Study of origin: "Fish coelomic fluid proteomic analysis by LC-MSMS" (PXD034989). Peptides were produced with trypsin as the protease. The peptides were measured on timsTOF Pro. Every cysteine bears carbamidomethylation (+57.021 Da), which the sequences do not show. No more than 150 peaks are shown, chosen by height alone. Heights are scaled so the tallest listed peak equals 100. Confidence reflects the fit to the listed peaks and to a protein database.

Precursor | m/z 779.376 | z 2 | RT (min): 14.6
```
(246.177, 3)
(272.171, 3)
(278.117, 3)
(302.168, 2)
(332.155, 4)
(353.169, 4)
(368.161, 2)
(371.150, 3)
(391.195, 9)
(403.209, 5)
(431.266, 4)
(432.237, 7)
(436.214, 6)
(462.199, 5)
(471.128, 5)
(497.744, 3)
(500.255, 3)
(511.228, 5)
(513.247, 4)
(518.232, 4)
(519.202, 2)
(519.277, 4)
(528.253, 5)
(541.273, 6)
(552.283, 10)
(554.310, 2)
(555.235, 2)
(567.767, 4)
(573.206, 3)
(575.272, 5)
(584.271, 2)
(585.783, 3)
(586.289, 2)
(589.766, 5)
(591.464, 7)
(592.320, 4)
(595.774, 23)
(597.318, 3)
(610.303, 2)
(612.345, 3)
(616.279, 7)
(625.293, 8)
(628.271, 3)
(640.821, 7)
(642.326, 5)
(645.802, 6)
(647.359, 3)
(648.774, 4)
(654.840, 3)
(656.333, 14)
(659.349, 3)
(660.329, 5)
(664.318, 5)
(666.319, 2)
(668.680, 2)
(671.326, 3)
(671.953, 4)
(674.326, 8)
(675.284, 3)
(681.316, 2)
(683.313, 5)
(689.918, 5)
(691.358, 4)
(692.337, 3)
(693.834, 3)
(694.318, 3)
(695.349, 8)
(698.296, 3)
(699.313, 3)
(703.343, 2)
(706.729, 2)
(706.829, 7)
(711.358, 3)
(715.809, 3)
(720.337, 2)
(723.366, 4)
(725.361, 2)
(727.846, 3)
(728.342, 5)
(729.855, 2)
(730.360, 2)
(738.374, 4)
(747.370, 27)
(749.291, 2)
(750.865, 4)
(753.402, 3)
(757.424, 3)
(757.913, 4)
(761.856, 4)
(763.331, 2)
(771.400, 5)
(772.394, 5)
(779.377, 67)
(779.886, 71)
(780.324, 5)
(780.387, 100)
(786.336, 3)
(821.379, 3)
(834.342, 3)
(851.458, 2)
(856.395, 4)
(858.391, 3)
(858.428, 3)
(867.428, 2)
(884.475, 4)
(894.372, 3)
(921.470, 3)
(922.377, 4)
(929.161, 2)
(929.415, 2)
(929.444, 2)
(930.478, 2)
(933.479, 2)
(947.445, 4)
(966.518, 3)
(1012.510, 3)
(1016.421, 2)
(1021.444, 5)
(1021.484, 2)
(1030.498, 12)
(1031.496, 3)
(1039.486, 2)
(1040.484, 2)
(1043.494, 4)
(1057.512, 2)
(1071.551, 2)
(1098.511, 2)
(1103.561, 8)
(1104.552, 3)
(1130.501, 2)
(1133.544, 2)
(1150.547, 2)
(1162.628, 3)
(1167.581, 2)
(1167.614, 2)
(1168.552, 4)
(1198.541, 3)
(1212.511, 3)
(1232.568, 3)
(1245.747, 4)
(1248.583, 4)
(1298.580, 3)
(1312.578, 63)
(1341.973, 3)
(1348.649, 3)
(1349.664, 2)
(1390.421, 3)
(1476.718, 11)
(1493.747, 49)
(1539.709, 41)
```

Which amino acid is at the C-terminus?
That is lysine (K).

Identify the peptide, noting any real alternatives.
NYIHM(ox)NIHSADVK
Posterior probability: 0.99
Lower-ranked matches: none in contention

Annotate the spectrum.
* 779.377 = parent++
* 1312.578 = b11
* 747.370 = parent-CH4SO++
* 656.333 = y6
* 1030.498 = y9
* 552.283 = y10-CH4SO++
* 391.195 = b3
* 640.821 = y11++
* 432.237 = y4
* 528.253 = b4
* 1021.444 = b8-H2O
* 511.228 = b4-NH3
* 575.272 = y10-H2O++
* 519.277 = y5
* 675.284 = b5
* 246.177 = y2
* 278.117 = b2
* 1031.496 = y9 M+1
* 500.255 = a4
* 1040.484 = b8 M+1
* 1039.486 = b8
* 1133.544 = b10-CH4SO
* 584.271 = y10++
* 555.235 = b9-NH3++

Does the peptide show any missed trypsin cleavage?
Zero.

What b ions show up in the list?
b2, b3, b4, b5, b8 and b11.